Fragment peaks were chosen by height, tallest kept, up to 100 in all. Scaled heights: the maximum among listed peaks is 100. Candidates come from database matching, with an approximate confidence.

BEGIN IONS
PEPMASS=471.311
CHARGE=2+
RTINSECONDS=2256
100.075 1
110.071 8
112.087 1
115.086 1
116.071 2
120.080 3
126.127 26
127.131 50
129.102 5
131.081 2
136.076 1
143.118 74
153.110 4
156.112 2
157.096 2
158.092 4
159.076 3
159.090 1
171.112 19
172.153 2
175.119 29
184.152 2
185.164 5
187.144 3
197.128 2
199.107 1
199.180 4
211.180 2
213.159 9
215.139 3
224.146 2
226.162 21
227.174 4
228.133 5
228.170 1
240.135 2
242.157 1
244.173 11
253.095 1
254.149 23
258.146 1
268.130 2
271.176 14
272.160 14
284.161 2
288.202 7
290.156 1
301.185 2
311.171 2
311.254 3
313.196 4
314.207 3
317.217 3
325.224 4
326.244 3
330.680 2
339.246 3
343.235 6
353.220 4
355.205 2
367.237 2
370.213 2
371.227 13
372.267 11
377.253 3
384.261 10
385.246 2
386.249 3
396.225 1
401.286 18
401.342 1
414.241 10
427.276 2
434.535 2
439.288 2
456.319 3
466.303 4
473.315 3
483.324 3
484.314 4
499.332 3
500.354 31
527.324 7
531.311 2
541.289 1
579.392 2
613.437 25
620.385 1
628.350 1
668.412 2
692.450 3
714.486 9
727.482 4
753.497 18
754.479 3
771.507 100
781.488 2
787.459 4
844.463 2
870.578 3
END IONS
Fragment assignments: y1 at 175.119 | y2 at 288.202 | y3 at 401.286 | y4 at 500.354 | y5 at 613.437 | y6 at 714.486 | y7 at 771.507 | y8 at 870.578 | b2 at 171.112 | b3 at 228.133 | y1-NH3 at 158.092 | y2-NH3 at 271.176 | y3-NH3 at 384.261 | y4-NH3 at 483.324 | y7-H2O at 753.497 | y7-NH3 at 754.479 | y7-H2O++ at 377.253 | y8-NH3++ at 427.276 | b4-H2O at 311.171 | a2 at 143.118 | internal-VG-CO at 129.102 | internal-GT-CO at 131.081 | internal-VG at 157.096 | internal-GT at 159.076 | internal-LV-CO at 185.164 | internal-TL-CO at 187.144 | internal-TL-H2O at 197.128 | internal-LL-CO at 199.180 | internal-LV at 213.159 | internal-TL at 215.139 | internal-LL at 227.174 | internal-VGT-H2O at 240.135 | internal-GTL-H2O at 254.149 | internal-VGT at 258.146 | internal-GTL at 272.160 | internal-TLV at 314.207 | internal-LVL at 326.244 | internal-VGTL at 371.227 | Imm-R-NH3 at 112.087
Proposed sequence: AVGTLVLLR
Estimated confidence: 99%
Modifications: none
Organism: Actinosynnema pretiosum
Precursor neutral mass: 940.607 Da
Order not fixed by the main ion series: none

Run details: Sample species: Actinosynnema pretiosum. The sample: strain: ATCC 31280; material: mycelium cell lysate; genotype: wild type; extract: photoaffinity probe pull-down, streptavidin enrichment; tmt mix: dead-YNE control probe (126) and QG-YNE AP-3 probe (127). Cleavage enzyme: trypsin. Setup: Orbitrap Fusion Lumos, HCD.